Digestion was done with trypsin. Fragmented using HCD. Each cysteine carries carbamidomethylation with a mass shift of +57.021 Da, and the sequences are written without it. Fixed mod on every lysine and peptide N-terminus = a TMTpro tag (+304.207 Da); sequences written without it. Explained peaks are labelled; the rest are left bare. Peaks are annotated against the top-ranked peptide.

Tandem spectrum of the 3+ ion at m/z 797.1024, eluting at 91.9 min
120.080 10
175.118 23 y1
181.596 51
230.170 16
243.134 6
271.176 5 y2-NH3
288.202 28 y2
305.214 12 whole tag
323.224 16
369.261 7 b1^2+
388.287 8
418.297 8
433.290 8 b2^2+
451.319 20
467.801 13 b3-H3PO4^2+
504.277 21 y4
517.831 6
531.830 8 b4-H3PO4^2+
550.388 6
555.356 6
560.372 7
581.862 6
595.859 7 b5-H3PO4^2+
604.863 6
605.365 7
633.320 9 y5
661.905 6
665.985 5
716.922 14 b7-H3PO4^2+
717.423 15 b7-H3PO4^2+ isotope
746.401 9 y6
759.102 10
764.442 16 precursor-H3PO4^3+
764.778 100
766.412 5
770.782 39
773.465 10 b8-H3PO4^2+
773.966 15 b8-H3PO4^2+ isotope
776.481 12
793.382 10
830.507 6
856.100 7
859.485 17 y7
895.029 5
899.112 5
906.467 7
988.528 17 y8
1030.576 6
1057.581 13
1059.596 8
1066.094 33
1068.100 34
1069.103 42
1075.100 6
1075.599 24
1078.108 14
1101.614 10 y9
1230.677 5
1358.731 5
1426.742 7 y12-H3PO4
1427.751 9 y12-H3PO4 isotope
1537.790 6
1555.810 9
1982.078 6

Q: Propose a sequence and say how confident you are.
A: KQS[Phospho]QQLELLESELR
Estimated confidence: confident, 99%

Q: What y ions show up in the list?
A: y1, y2, y4, y5, y6, y7, y8 and y9.